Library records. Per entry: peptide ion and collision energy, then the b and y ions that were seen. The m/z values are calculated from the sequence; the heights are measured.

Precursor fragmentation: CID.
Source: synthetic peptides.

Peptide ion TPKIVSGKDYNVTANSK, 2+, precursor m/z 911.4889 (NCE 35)
mz=327.20, i=4, label=b3
mz=348.19, i=7, label=y3
mz=419.22, i=6, label=y4
mz=440.29, i=23, label=b4
mz=520.27, i=21, label=y5
mz=539.36, i=19, label=b5
mz=545.30, i=2, label=b10^2
mz=598.80, i=1, label=y11^2
mz=619.34, i=5, label=y6
mz=626.39, i=9, label=b6
mz=651.86, i=3, label=b12^2
mz=683.41, i=11, label=b7
mz=691.85, i=6, label=y13^2
mz=702.38, i=3, label=b13^2
mz=733.38, i=9, label=y7
mz=737.90, i=4, label=b14^2
mz=748.39, i=13, label=y14^2
mz=794.92, i=9, label=b15^2
mz=811.50, i=11, label=b8
mz=812.44, i=100, label=y15^2
mz=838.44, i=14, label=b16^2
mz=860.97, i=18, label=y16^2
mz=896.45, i=29, label=y8
mz=926.53, i=10, label=b9
mz=1011.47, i=23, label=y9
mz=1089.59, i=6, label=b10
mz=1139.57, i=11, label=y10
mz=1196.59, i=34, label=y11
mz=1203.64, i=4, label=b11
mz=1283.62, i=61, label=y12
mz=1302.71, i=22, label=b12
mz=1382.69, i=48, label=y13
mz=1403.75, i=10, label=b13
mz=1474.79, i=9, label=b14
mz=1495.78, i=19, label=y14
mz=1588.83, i=2, label=b15
mz=1623.87, i=3, label=y15

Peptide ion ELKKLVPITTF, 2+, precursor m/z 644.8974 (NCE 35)
mz=267.13, i=10, label=y2
mz=306.71, i=2, label=b5^2
mz=368.18, i=8, label=y3
mz=481.27, i=4, label=y4
mz=499.32, i=3, label=b4
mz=511.83, i=4, label=b9^2
mz=523.83, i=4, label=y9^2
mz=562.36, i=24, label=b10^2
mz=578.32, i=100, label=y5
mz=580.38, i=11, label=y10^2
mz=612.41, i=7, label=b5
mz=677.39, i=10, label=y6
mz=711.48, i=65, label=b6
mz=790.47, i=3, label=y7
mz=808.53, i=1, label=b7
mz=918.57, i=7, label=y8
mz=921.61, i=18, label=b8
mz=1022.66, i=13, label=b9
mz=1046.66, i=3, label=y9

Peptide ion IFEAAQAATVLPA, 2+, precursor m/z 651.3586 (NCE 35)
mz=187.11, i=14, label=y2
mz=300.19, i=16, label=y3
mz=399.26, i=3, label=y4
mz=461.24, i=3, label=b4
mz=500.31, i=21, label=y5
mz=532.28, i=7, label=b5
mz=571.34, i=18, label=y6
mz=642.38, i=30, label=y7
mz=660.34, i=6, label=b6
mz=731.37, i=8, label=b7
mz=770.44, i=5, label=y8
mz=802.41, i=33, label=b8
mz=841.48, i=6, label=y9
mz=903.46, i=5, label=b9
mz=1002.53, i=21, label=b10
mz=1041.56, i=1, label=y11
mz=1115.61, i=100, label=b11

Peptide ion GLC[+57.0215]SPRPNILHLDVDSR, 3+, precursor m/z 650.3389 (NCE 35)
mz=262.15, i=18, label=y2
mz=421.21, i=5, label=y7^2
mz=476.25, i=2, label=y4
mz=477.75, i=1, label=y8^2
mz=498.26, i=2, label=b9^2
mz=554.80, i=3, label=b10^2
mz=591.27, i=9, label=y5
mz=623.33, i=15, label=b11^2
mz=639.84, i=2, label=y11^2
mz=671.33, i=1, label=b6
mz=679.87, i=9, label=b12^2
mz=704.36, i=11, label=y6
mz=737.39, i=8, label=b13^2
mz=766.42, i=7, label=y13^2
mz=786.92, i=2, label=b14^2
mz=809.94, i=9, label=y14^2
mz=841.42, i=8, label=y7
mz=844.43, i=100, label=b15^2
mz=882.43, i=2, label=b8
mz=889.95, i=11, label=y15^2
mz=995.51, i=5, label=b9
mz=1108.59, i=9, label=b10

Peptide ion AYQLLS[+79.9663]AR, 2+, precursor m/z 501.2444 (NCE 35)
mz=175.12, i=14, label=y1
mz=235.11, i=31, label=b2
mz=246.16, i=28, label=y2
mz=263.62, i=3, label=y4^2
mz=320.16, i=2, label=y5^2
mz=363.17, i=65, label=b3
mz=384.19, i=65, label=y6^2
mz=413.15, i=100, label=y3
mz=465.73, i=19, label=y7^2
mz=476.25, i=61, label=b4
mz=526.24, i=53, label=y4
mz=589.33, i=64, label=b5
mz=639.32, i=82, label=y5
mz=756.33, i=4, label=b6
mz=767.38, i=28, label=y6
mz=827.37, i=5, label=b7

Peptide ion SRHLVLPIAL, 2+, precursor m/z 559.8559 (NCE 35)
mz=203.14, i=2, label=y2
mz=244.14, i=1, label=b2
mz=316.22, i=3, label=y3
mz=353.72, i=2, label=b6^2
mz=402.25, i=19, label=b7^2
mz=413.28, i=36, label=y4
mz=438.29, i=7, label=y8^2
mz=458.79, i=44, label=b8^2
mz=494.28, i=100, label=b4
mz=516.34, i=2, label=y9^2
mz=526.36, i=24, label=y5
mz=593.35, i=27, label=b5
mz=625.43, i=2, label=y6
mz=706.44, i=57, label=b6
mz=803.49, i=1, label=b7
mz=875.57, i=3, label=y8
mz=916.57, i=7, label=b8
mz=987.61, i=3, label=b9

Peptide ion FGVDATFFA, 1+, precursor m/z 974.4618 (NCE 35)
mz=419.19, i=8, label=b4
mz=485.24, i=5, label=y4
mz=490.23, i=7, label=b5
mz=556.28, i=5, label=y5
mz=591.28, i=11, label=b6
mz=671.30, i=5, label=y6
mz=738.35, i=77, label=b7
mz=770.37, i=10, label=y7
mz=827.39, i=1, label=y8
mz=885.41, i=100, label=b8

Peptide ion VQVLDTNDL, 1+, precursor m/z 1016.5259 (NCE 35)
mz=327.20, i=7, label=b3
mz=361.17, i=1, label=y3
mz=440.29, i=10, label=b4
mz=462.22, i=3, label=y4
mz=555.31, i=16, label=b5
mz=577.25, i=12, label=y5
mz=656.36, i=20, label=b6
mz=690.33, i=27, label=y6
mz=770.40, i=25, label=b7
mz=789.40, i=37, label=y7
mz=885.43, i=100, label=b8
mz=917.46, i=2, label=y8